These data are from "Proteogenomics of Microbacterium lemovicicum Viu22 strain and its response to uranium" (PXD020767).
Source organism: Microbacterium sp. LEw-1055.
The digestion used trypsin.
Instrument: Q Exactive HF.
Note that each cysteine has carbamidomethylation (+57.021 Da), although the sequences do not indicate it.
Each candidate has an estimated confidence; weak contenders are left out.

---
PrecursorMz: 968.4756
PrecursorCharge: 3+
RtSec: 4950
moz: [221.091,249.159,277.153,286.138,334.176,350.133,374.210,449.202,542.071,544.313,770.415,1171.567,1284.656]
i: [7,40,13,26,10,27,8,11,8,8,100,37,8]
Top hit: IYGEVLGGGVTADSYHITANDPEGLGAAR 90%
Modified residues: none | Formula: C126H195N35O44 | Precursor neutral mass: 2902.405 Da | Order taken from the database: I1-Y2, E4-H16, T18-D21, P22-E23, G24-L25, G26-R29
Marked peaks: y8+ 770.415 | a2+ 249.159 | y12+ 1171.567 | internal-YGE 350.133 | internal-GEV 286.138 | b2+ 277.153 | internal-YGEV 449.202 | b3+ 334.176 | y13+ 1284.656 | y6+ 544.313 | y4+ 374.210 | internal-YG 221.091